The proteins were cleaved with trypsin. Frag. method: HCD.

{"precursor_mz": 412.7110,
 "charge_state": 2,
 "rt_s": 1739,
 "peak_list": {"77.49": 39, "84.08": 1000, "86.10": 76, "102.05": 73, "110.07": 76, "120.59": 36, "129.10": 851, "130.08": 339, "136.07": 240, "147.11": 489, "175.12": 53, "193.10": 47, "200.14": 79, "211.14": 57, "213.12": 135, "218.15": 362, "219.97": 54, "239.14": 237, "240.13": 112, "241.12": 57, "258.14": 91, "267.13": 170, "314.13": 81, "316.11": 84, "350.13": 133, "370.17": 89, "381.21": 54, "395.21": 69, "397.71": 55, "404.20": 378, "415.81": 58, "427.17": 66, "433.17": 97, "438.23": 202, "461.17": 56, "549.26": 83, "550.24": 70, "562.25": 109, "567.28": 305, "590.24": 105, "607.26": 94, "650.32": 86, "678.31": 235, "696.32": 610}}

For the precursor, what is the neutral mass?
It is 823.407 Da, since (m/z − 1.00728) × 2 gives that value.

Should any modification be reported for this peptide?
No modifications to list.

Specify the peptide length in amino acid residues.
Peptide length = 7 residues.

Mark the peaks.
imm K-NH3 (84.08), imm E (102.05), y1-H2O (129.10), y1-NH3 (130.08), imm Y (136.07), y1 (147.11), y2-H2O (200.14), y2 (218.15), b2-H2O (240.13), b2-NH3 (241.12), b2 (258.14), int. EEG (316.11), int. EGY (350.13), b3-NH3 (370.17), y3 (381.21), prec-NH3++ (404.20), y4 (438.23), y5-H2O (549.26), y5 (567.28), b5-NH3 (590.24), b5 (607.26), a6 (650.32), b6 (678.31), y6 (696.32)

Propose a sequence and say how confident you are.
  KEEGYAK: 99%

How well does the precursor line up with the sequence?
Theory gives m/z 412.7111; the error is then -0.2 ppm.

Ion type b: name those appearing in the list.
b2, b5 and b6.

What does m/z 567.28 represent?
Identity of m/z 567.28: y5 - the last 5 residues (EGYAK), charge 1+.